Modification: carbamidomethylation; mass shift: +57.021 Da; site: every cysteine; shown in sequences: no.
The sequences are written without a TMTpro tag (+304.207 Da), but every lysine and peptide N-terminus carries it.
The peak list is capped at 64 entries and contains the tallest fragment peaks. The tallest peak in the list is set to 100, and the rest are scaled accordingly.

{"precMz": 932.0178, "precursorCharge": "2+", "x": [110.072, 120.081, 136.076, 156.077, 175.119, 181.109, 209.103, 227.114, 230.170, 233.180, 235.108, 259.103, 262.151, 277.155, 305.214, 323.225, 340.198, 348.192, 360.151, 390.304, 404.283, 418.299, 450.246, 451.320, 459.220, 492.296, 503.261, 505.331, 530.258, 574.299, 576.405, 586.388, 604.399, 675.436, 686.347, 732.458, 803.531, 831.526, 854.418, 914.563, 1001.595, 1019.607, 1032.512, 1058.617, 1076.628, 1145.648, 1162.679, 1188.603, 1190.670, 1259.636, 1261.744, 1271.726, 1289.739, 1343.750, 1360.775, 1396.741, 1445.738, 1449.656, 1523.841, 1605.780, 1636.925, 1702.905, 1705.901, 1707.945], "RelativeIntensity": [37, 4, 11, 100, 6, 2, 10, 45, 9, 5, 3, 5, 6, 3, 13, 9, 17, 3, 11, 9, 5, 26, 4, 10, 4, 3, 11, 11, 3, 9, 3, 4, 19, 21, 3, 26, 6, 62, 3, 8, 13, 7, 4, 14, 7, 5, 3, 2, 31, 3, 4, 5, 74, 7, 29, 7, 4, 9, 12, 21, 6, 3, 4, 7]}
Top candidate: ISVAGVTSGNVAYLAH (confidence 0.99)
Elemental formula: C77[13C]7H136N20[15N]2O25; Matched intensity: 84%; Bonds covered: 14 of 15; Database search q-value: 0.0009; Source protein: Aspartate aminotransferase (GOT2, A0A9F2R7H5); Protein's organism: Python bivittatus; Measured neutral mass: 1862.021 Da; Termini: one end was not made by the enzyme; Order taken from the database: T7-S8
Fragment matches:
y(1)	156.077
y(2)	227.114
y(3)	340.198
y(4)	503.261
y(5)	574.299
y(10)	1032.512
y(12)	1188.603
y(13)	1259.636
y(15)	1445.738
b(1)	418.299
b(2)	505.331
b(3)	604.399
b(4)	675.436
b(5)	732.458
b(6)	831.526
b(8)	1019.607
b(9)	1076.628
b(10)	1190.670
b(11)	1289.739
b(12)	1360.775
b(13)	1523.841
b(14)	1636.925
y(2)-H2O	209.103
b(3)-H2O	586.388
b(7)-H2O	914.563
b(8)-H2O	1001.595
b(9)-H2O	1058.617
b(11)-H2O	1271.726
b(12)-NH3	1343.750
a(1)	390.304
a(3)	576.405
a(6)	803.531
a(10)	1162.679
a(11)	1261.744
internal AY	235.108
internal SGN	259.103
internal YL	277.155
internal AYL	348.192
internal TSGN	360.151
immonium H	110.072
immonium Y	136.076
tag ion	305.214

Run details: The analysed material came from Python bivittatus. Conditions of this sample: material: heart ventricle tissue; mixed: pooled feeding timepoints (TMT multiplex). Proteins were subjected to digestion with trypsin. MS used: Q Exactive HF-X. Charge deconvolution was applied to those fragments whose charge was readable.